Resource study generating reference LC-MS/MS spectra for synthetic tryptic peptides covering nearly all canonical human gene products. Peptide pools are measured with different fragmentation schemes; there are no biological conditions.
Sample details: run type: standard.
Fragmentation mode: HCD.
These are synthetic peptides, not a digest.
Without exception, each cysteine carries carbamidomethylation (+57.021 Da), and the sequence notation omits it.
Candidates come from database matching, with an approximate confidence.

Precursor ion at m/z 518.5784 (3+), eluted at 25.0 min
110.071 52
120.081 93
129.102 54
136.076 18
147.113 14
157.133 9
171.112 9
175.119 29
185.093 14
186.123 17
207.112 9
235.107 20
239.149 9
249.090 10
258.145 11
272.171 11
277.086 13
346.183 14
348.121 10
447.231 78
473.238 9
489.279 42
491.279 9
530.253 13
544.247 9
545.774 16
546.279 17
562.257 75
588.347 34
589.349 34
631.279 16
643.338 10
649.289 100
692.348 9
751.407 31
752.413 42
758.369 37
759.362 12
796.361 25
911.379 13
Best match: GKASEGLDFSDTNGR (99%)
Explained intensity: 56%
Neutral mass: 1552.713 Da
Stretches of unproven order: G1-K2, A3-E5, N13-G14
Annotated peaks:
110.071 52 ?
120.081 93 b3-H2O++
129.102 54 ?
136.076 18 ?
147.113 14 ?
157.133 9 ?
171.112 9 int GL
175.119 29 y1
185.093 14 ?
186.123 17 b2
207.112 9 int FS-CO
235.107 20 int FS
239.149 9 b3-H2O
249.090 10 ?
258.145 11 ?
272.171 11 ?
277.086 13 ?
346.183 14 y3
348.121 10 ?
447.231 78 y4
473.238 9 b5
489.279 42 ?
491.279 9 ?
530.253 13 b6
544.247 9 y5-H2O
545.774 16 ?
546.279 17 ?
562.257 75 y5
588.347 34 ?
589.349 34 ?
631.279 16 y6-H2O
643.338 10 b7
649.289 100 y6
692.348 9 ?
751.407 31 ?
752.413 42 ?
758.369 37 b8
759.362 12 ?
796.361 25 y7
911.379 13 y8